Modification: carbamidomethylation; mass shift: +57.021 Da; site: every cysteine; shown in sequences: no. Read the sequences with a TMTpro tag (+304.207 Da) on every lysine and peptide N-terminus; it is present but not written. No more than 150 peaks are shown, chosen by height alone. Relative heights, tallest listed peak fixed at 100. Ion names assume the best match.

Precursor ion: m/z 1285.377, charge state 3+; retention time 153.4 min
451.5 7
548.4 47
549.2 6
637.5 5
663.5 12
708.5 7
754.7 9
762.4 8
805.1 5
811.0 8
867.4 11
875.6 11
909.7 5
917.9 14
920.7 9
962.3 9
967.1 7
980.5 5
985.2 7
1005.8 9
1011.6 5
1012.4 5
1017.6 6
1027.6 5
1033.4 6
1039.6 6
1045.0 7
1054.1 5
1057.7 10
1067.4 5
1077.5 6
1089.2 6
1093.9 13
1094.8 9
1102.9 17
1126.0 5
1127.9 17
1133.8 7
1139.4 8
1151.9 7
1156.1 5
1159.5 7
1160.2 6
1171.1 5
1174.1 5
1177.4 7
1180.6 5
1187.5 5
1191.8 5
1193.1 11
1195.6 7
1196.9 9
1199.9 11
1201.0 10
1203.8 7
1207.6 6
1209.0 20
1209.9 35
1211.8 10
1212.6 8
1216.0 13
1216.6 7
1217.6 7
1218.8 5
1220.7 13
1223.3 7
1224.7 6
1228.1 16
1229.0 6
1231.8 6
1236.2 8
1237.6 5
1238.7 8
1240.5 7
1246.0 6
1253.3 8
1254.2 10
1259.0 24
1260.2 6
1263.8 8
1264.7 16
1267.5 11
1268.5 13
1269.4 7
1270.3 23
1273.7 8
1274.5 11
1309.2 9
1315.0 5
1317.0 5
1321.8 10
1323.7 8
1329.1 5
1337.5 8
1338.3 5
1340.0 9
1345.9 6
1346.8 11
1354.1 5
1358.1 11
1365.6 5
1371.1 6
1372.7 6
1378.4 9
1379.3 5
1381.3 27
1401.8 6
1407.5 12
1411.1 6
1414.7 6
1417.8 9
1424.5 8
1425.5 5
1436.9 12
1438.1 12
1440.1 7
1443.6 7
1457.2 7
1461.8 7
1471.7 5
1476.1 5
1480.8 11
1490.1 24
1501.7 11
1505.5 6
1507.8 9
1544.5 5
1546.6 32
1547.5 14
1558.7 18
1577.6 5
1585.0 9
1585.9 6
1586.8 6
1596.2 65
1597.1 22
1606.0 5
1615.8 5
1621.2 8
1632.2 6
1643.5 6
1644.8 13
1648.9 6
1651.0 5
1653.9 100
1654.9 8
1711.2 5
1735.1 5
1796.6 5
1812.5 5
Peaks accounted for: 451.5: y1, 548.4: y2, 663.5: y3, 762.4: y4, 875.6: y5, 1651.0: y12, 1274.5: y20^2+, 1711.2: y25^2+, 1507.8: b8, 754.7: b8^2+, 1621.2: b9, 811.0: b9^2+, 1102.9: b14^2+, 1381.3: b19^2+, 1546.6: b22^2+, 1596.2: b23^2+, 1653.9: b24^2+, 1093.9: y7 or b14-18^2+, 1209.9: y19^2+ or b16^2+, 1436.9: y10 or b7
Leading candidate: EAQKELEALIQNLDN[Deamidated]VVEDSMLVDPK (0.40) / EAQKELEALIQN[Deamidated]LDNVVEDSMLVDPK (0.20) / EAQ[Deamidated]KELEALIQNLDNVVEDSMLVDPK (0.10) / EAQKELEALIQ[Deamidated]NLDNVVEDSMLVDPK (0.10) / other (0.20)
The doubt is over which residue is modified.
Precursor neutral mass: 3853.109 Da

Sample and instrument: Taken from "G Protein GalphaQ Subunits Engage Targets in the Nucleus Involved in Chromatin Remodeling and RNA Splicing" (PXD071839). The sample was prepared from Homo sapiens. The sample: strain: HEK293A; material: cells; extract: streptavidin pulldown of biotinylated proteins; multiplexed conditions: Galphaq(Q209L)-TurboID, Galphaq(wild type)-TurboID, TurboID-CaaX control. The protease here was trypsin. Instrument: Orbitrap Fusion; fragmentation: CID. Fragment masses are of low resolution, good to about 0.5 m/z.